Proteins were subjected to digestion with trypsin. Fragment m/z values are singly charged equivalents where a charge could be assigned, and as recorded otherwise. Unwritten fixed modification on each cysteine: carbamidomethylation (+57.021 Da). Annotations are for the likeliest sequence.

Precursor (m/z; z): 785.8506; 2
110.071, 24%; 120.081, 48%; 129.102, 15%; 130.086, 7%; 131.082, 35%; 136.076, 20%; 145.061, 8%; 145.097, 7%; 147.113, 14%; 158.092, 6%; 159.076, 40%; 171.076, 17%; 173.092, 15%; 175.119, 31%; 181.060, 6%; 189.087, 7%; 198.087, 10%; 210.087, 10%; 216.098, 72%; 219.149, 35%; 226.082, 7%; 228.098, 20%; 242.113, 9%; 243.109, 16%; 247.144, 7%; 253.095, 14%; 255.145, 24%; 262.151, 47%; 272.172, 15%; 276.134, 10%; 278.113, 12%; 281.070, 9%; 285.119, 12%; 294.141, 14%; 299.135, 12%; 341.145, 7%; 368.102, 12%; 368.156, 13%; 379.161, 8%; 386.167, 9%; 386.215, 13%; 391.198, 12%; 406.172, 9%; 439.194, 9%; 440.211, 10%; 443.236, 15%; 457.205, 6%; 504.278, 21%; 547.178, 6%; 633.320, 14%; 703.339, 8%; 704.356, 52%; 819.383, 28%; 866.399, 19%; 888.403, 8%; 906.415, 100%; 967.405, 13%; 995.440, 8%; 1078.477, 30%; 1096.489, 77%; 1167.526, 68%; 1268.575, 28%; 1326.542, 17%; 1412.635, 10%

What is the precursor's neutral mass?
The value is 1569.687 Da, the product of (m/z − 1.00728) and 2.

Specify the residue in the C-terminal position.
Arginine, symbol R.

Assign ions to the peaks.
m/z 175.119: y1 +R
m/z 262.151: y2 +S
m/z 391.198: y3 +E
m/z 504.278: y4 +L
m/z 633.320: y5 +E
m/z 704.356: y6 +A
m/z 819.383: y7 +D
m/z 906.415: y8 +S
m/z 1096.489: y9 +W(+3.99)
m/z 1167.526: y10 +A
m/z 1268.575: y11 +T
m/z 1412.635: y13 +GS
m/z 159.076: b2 +SA
m/z 216.098: b3 +G
m/z 158.092: y1-NH3
m/z 888.403: y8-H2O
m/z 1078.477: y9-H2O
m/z 198.087: b3-H2O
m/z 285.119: b4-H2O
m/z 386.167: b5-H2O
m/z 457.205: b6-H2O
m/z 131.082: a2
m/z 145.061: int(GS)
m/z 145.097: int(TA-CO)
m/z 171.076: int(ST-H2O)
m/z 173.092: int(TA)
m/z 189.087: int(ST)
m/z 278.113: int(W(+3.99)S)

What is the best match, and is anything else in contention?
SAGSTAW(+3.99)SDAELESR, probable, 90%

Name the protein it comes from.
Pre-mRNA-processing factor 40 homolog A (LOC118281591, A0A9R0DK36, Spodoptera frugiperda), residues 801 to 815 (not unique: other genes encoding it, 1).